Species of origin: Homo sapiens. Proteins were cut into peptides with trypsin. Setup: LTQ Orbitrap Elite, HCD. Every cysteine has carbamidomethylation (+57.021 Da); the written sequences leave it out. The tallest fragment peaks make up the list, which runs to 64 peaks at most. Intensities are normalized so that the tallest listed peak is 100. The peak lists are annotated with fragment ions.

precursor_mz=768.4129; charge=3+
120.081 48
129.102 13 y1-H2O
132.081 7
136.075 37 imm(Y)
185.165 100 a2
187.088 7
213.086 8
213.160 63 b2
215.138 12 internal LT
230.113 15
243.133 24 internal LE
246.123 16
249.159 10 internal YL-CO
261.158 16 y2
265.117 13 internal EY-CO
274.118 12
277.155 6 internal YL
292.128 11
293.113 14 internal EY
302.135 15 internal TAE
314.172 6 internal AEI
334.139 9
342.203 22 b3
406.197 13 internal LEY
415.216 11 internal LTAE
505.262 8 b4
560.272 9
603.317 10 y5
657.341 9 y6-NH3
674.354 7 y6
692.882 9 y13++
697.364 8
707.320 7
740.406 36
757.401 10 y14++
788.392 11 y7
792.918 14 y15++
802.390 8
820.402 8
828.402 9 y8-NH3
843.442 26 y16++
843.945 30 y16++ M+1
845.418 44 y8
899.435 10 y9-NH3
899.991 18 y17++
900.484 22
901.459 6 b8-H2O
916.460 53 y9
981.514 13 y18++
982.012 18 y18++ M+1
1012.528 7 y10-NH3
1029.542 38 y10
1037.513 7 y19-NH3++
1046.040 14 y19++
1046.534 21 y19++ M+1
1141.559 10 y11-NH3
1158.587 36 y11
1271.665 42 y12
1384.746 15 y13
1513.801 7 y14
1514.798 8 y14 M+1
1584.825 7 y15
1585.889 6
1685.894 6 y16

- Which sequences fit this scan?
  1) VLEYLTAEILELAGNAARDNK	almost certain

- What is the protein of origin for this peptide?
  Histone H2A type 1-B/E (H2AC4, P04908), residues 55 to 75 (other genes whose proteins hold it: 12).